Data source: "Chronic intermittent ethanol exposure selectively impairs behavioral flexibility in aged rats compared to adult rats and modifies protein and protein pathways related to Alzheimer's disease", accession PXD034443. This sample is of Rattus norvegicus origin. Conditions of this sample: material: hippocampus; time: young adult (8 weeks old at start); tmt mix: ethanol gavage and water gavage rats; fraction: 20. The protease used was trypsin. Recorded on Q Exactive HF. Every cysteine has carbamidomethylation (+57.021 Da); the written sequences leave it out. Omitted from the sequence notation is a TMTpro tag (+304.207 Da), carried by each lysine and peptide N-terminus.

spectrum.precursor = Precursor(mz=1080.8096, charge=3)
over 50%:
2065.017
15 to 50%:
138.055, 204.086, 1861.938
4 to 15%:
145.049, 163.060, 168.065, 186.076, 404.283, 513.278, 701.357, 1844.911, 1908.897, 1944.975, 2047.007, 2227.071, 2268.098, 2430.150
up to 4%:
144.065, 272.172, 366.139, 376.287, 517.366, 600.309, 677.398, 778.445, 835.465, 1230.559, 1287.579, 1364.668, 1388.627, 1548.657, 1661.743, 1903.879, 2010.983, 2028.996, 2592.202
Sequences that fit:
* VICTGPN[+1378.4757]DTSPGSPR 90%
Formula: C123[13C]7H215N23[15N]2O67S
Error: -0.4 ppm
Explained intensity: 78%
Bonds covered: 9 of 14
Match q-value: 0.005
Source protein: Glutamate receptor ionotropic, NMDA 1 (Grin1, P35439)
Neutral mass: 3239.407 Da
Peak labels: 138.055 (HexNAc fragment) | 144.065 (HexNAc fragment) | 168.065 (HexNAc-2H2O) | 186.076 (HexNAc-H2O) | 204.086 (HexNAc) | 272.172 (y2) | 366.139 (HexHexNAc) | 376.287 (a1) | 404.283 (b1) | 513.278 (y5) | 517.366 (b2) | 600.309 (y6) | 677.398 (b3) | 701.357 (y7) | 778.445 (b4) | 835.465 (b5) | 1861.938 (Y0) | 2065.017 (Y1) | 2268.098 (Y2) | 2430.150 (Y3) | 2592.202 (Y4)